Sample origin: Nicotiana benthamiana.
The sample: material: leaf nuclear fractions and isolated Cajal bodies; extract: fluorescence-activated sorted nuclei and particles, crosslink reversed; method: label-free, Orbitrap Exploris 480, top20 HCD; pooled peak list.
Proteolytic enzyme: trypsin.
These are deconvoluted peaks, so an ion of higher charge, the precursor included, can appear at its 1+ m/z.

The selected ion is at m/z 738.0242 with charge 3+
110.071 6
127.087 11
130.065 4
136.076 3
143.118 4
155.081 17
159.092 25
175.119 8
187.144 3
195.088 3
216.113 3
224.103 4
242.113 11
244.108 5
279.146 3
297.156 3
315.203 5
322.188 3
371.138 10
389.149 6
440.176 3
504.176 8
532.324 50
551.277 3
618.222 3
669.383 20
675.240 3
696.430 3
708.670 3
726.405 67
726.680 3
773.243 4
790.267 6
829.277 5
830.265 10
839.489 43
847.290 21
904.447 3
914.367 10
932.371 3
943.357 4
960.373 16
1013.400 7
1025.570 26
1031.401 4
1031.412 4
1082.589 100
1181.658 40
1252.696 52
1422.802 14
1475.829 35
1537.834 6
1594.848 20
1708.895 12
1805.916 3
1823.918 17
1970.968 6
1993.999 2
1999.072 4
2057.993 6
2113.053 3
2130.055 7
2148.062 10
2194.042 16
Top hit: [Delta:H(2)C(2)]-AGSM[Oxidation]DNGDGIAVGWLGHPIFR
Match probability: 0.80
Precursor neutral mass: 2211.051 Da
Identified fragments:
175.12: y1+
322.19: y2+
532.32: y4+
669.38: y5+
726.41: y6+
839.49: y7+
1025.57: y8+
1082.59: y9+
1181.66: y10+
1252.70: y11+
1422.80: y13+
1537.83: y14+
1594.85: y15+
1708.90: y16+
1823.92: y17+
1970.97: y18+
2057.99: y19+
155.08: b2+
242.11: b3+
389.15: b4+
504.18: b5+
618.22: b6+
675.24: b7+
790.27: b8+
847.29: b9+
960.37: b10+
1031.41: b11+
1805.92: y17-H2O+
1994.00: y19-CH4SO+
224.10: b3-H2O+
371.14: b4-H2O+
440.18: b5-CH4SO+
773.24: b8-NH3+
829.28: b9-H2O+
830.27: b9-NH3+
1013.40: b11-H2O+
127.09: a2+
195.09: internal GH
216.11: internal GW-CO
244.11: internal GW
110.07: immonium H
159.09: immonium W